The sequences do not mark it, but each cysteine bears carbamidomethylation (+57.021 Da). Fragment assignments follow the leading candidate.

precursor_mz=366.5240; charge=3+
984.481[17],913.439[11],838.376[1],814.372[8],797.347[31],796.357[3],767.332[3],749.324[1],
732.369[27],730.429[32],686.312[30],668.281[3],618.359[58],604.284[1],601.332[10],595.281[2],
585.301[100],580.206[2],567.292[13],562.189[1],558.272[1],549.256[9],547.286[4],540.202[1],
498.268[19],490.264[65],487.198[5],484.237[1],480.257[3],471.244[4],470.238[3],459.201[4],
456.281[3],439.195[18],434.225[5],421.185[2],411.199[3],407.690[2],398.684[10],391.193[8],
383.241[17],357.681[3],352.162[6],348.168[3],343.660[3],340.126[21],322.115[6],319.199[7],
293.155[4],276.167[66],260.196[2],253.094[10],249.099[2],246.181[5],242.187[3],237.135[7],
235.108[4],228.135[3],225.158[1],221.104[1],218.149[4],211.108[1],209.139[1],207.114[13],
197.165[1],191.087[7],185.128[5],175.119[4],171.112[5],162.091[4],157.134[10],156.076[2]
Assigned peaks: 218.149 (y2 +AK) | 319.199 (y3 +T) | 434.225 (y4 +D) | 549.256 (y5 +D) | 686.312 (y6 +H) | 343.660 (y6^2+) | 814.372 (y7 +Q) | 407.690 (y7^2+) | 913.439 (y8 +V) | 984.481 (y9 +A) | 185.128 (b2 +IA) | 796.357 (y7-H2O) | 797.347 (y7-NH3) | 398.684 (y7-H2O^2+) | 157.134 (a2)
Candidates, best first:
1. IAVQHDDTAK [0.99]
Mods: none | Formula: C46H76N14O17 | Error: -1.0 ppm | Bond coverage: 8 of 9 | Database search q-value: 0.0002 | Protein match: Ferrous iron efflux protein F (SRIMR7_25110, A0ABY3Z586) | Location: 262-271 | Organism: Streptomyces rimosus

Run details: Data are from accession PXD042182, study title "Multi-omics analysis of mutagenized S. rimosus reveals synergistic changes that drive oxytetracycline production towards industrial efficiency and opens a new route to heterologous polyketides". The sample is from Streptomyces rimosus subsp. rimosus. Conditions of this sample: material: cells. The digestion used trypsin. Acquisition was done on Q Exactive HF. Fragment m/z values are singly charged equivalents where a charge could be assigned, and as recorded otherwise.